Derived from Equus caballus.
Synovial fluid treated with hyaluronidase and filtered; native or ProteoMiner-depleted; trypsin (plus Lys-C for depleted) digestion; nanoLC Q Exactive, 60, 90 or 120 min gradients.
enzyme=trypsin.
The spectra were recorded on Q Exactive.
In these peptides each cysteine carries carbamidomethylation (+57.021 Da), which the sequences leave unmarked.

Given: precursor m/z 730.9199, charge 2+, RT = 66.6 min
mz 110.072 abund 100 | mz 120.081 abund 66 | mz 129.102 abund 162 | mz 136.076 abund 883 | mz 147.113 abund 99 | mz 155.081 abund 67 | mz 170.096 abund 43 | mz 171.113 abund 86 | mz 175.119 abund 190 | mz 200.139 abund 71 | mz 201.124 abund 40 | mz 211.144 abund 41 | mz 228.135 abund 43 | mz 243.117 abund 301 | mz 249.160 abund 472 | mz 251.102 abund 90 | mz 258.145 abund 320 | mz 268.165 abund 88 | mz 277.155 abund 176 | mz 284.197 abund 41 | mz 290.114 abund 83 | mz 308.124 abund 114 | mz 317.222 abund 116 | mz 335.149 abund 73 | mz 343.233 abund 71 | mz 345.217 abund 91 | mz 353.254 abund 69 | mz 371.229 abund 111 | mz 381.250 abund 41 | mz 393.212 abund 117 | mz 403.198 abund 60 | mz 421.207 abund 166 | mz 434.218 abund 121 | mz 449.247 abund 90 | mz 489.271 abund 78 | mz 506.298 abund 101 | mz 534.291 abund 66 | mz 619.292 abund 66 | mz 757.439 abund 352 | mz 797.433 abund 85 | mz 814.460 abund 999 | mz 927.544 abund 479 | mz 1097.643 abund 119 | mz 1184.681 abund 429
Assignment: LYSGLIGPLIVCR
Conf.: almost certain
PTMs: only the fixed ones; Theoretical neutral mass: 1459.8221 Da; Precursor error: +2.1 ppm; Share of listed intensity explained: 80%; Cleavages seen: 9 of 12; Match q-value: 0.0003; Protein: Ceruloplasmin (CP, F6PQ46); Protein positions: 887-899; Species: Equus caballus; Residues whose order the peaks leave open: L1-Y2, P8-I10
Peak annotations:
mz 110.072 abund 100 = ? | mz 120.081 abund 66 = ? | mz 129.102 abund 162 = ? | mz 136.076 abund 883 = imm. Y | mz 147.113 abund 99 = ? | mz 155.081 abund 67 = int(GP) | mz 170.096 abund 43 = ? | mz 171.113 abund 86 = int(GL) | mz 175.119 abund 190 = y1 | mz 200.139 abund 71 = ? | mz 201.124 abund 40 = ? | mz 211.144 abund 41 = int(PL) | mz 228.135 abund 43 = ? | mz 243.117 abund 301 = ? | mz 249.160 abund 472 = a2 | mz 251.102 abund 90 = int(YS) | mz 258.145 abund 320 = int(SGL) | mz 268.165 abund 88 = int(IGP) | mz 277.155 abund 176 = b2 | mz 284.197 abund 41 = int(GLI) | mz 290.114 abund 83 = int(YSG-H2O) | mz 308.124 abund 114 = int(YSG) | mz 317.222 abund 116 = ? | mz 335.149 abund 73 = y2 | mz 343.233 abund 71 = ? | mz 345.217 abund 91 = ? | mz 353.254 abund 69 = ? | mz 371.229 abund 111 = int(SGLI) | mz 381.250 abund 41 = int(LIGP) | mz 393.212 abund 117 = a4 | mz 403.198 abund 60 = b4-H2O | mz 421.207 abund 166 = b4 | mz 434.218 abund 121 = y3 | mz 449.247 abund 90 = ? | mz 489.271 abund 78 = ? | mz 506.298 abund 101 = a5 | mz 534.291 abund 66 = b5 | mz 619.292 abund 66 = ? | mz 757.439 abund 352 = y6 | mz 797.433 abund 85 = y7-NH3 | mz 814.460 abund 999 = y7 | mz 927.544 abund 479 = y8 | mz 1097.643 abund 119 = y10 | mz 1184.681 abund 429 = y11